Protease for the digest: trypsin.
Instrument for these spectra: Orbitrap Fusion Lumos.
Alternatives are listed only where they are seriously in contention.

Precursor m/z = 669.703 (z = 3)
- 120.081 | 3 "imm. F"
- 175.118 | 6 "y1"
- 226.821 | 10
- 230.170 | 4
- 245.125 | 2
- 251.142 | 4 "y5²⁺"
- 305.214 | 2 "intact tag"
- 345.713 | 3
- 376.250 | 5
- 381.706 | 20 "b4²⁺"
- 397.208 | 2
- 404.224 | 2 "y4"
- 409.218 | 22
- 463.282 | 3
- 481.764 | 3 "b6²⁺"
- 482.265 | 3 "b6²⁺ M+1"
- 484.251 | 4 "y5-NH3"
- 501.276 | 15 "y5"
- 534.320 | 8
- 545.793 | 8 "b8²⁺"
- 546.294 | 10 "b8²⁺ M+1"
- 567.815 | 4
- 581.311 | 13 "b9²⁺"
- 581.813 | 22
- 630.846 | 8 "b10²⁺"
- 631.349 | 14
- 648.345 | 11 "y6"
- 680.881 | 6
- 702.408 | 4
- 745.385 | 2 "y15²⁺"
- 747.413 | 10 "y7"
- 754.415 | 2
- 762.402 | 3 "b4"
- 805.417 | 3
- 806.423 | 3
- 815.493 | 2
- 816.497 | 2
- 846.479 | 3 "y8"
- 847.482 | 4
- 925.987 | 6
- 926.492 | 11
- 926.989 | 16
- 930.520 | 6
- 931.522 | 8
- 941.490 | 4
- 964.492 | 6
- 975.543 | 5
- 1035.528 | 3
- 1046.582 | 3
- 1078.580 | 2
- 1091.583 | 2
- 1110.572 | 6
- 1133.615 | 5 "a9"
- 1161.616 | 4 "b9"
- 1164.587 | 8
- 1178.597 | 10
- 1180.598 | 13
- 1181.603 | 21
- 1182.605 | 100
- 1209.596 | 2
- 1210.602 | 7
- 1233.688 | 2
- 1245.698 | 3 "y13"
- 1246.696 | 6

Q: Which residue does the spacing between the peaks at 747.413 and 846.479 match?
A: The distance between the peaks is 99.066, which fits the residue mass of valine (V), 99.068.

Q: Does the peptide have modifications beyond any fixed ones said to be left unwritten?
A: Yes, a TMTpro tag on the N-terminus.

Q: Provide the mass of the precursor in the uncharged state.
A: The expression (m/z − 1.00728) × 3 evaluates to 2006.087 Da.

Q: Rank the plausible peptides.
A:
1. [TMTpro]-RGEDISAGAVVFPAGTR, 0.99

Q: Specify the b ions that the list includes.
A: b4, b6, b8, b9 and b10.

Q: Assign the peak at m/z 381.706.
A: m/z 381.706 is identified as b4²⁺, representing the first 4 residues (RGED), charge 2+.

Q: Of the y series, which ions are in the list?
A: y1, y4, y5, y6, y7, y8, y13 and y15.

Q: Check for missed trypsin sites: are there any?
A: Cleavage was missed after R1, for a total of 1.